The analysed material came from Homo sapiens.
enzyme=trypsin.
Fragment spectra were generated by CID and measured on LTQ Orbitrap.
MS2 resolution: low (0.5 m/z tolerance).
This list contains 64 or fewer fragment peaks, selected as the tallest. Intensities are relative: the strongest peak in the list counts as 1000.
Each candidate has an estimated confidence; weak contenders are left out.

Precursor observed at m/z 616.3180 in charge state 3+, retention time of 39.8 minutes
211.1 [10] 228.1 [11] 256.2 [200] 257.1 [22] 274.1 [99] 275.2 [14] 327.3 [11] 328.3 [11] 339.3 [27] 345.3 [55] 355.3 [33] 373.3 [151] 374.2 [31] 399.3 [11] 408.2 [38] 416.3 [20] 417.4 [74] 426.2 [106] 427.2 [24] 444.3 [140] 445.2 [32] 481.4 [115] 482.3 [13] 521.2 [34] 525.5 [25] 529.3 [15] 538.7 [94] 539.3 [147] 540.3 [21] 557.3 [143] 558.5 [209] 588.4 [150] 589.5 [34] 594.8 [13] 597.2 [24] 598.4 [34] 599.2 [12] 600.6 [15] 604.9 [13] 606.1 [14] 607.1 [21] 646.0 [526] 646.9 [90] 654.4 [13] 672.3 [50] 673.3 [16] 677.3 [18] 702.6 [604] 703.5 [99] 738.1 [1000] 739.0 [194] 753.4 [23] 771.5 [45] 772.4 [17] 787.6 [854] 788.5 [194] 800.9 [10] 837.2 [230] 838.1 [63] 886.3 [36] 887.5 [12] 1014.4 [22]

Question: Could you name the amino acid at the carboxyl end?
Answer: Arginine, i.e. R.

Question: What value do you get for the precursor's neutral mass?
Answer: 1845.932 Da, i.e. (m/z − 1.00728) × 3.

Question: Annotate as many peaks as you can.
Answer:
ion	m/z
y7++	417.4
y8++ +Q	481.4
y9++ +D	538.7
y10++ +V	588.4
y11++ +D	646.0
y12++ +L	702.6
y13++ +A	738.1
y14++ +V	787.6
y15+++ +V	558.5
b3 +SSV	274.1
b4 +V	373.3
b5 +A	444.3
b6 +L	557.3
b7 +D	672.3
b8 +V	771.5
b10 +DQ	1014.4
b3-H2O	256.2
b4-H2O	355.3
b5-H2O	426.2
b8-H2O	753.4
a5	416.3
y15++ or b16++	837.2
b4 isotope	374.2
b5-H2O isotope	427.2
b5 isotope	445.2
b7 isotope	673.3
b8 isotope	772.4

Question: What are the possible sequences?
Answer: SSVVALDVDQPGANYRR (0.99)

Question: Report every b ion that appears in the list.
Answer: b3, b4, b5, b6, b7, b8 and b10.

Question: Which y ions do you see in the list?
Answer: y7, y8, y9, y10, y11, y12, y13, y14 and y15.